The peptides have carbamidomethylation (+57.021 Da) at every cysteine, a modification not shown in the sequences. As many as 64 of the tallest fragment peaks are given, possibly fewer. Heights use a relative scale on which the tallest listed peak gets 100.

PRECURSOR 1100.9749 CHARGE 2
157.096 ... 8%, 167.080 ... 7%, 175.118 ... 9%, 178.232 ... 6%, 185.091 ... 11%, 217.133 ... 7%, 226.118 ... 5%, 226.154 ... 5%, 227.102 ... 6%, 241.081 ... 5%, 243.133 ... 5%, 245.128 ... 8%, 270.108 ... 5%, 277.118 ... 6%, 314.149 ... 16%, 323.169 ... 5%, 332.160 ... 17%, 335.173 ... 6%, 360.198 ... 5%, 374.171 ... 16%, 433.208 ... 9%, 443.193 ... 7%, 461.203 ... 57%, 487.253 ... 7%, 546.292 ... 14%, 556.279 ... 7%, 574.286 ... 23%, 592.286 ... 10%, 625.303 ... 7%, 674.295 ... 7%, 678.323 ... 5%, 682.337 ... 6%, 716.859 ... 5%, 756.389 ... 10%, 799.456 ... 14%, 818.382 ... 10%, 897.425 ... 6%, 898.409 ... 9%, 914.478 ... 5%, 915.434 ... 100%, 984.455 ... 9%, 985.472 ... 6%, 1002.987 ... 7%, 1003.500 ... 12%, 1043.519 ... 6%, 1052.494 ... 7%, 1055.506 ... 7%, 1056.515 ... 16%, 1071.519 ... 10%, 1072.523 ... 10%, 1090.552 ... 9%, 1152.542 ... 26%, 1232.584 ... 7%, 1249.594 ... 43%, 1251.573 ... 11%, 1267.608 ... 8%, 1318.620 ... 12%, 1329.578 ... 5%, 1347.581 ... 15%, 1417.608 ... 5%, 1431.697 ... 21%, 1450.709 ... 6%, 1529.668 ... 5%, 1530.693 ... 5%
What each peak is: 157.096 (a2); 167.080 (b2-18); 175.118 (y1); 185.091 (b2); 217.133 (int. PF-28); 227.102 (int. PE); 243.133 (int. EI); 245.128 (int. PF); 277.118 (int. FE); 314.149 (b3-18); 332.160 (b3); 360.198 (y3); 374.171 (int. PFE); 433.208 (a4); 443.193 (b4-18); 461.203 (b4); 487.253 (int. PFEI); 546.292 (a5); 556.279 (b5-18); 574.286 (b5); 592.286 (y5); 625.303 (y12-98^2); 674.295 (y12^2); 756.389 (b7-98); 818.382 (y7); 897.425 (y8-18); 898.409 (y8-17); 915.434 (y8); 984.455 (y9-98); 1152.542 (y11-98); 1249.594 (y12-98); 1347.581 (y12); 1529.668 (y14-98)
Peptide call: SPFEIIS(ph)PPAS(ph)PPEMTGQR
Confidence: 0.99
Close rivals: none in contention
Chemical formula: C90H143N23O35P2S
Calculated mass: 2199.9313 Da
Explained intensity: 67%
Protein: Microtubule-associated protein 1A (Map1a, Q9QYR6)
Organism: Mus musculus
Residues whose order the peaks leave open: S1-P2, I6-S7, P8-S11, P13-E14, M15-T16, G17-Q18

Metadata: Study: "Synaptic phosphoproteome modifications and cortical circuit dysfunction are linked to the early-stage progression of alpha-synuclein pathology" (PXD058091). Biological source: Mus musculus. Digested with trypsin. MS2 spectra: HCD, acquired on Orbitrap Fusion Lumos.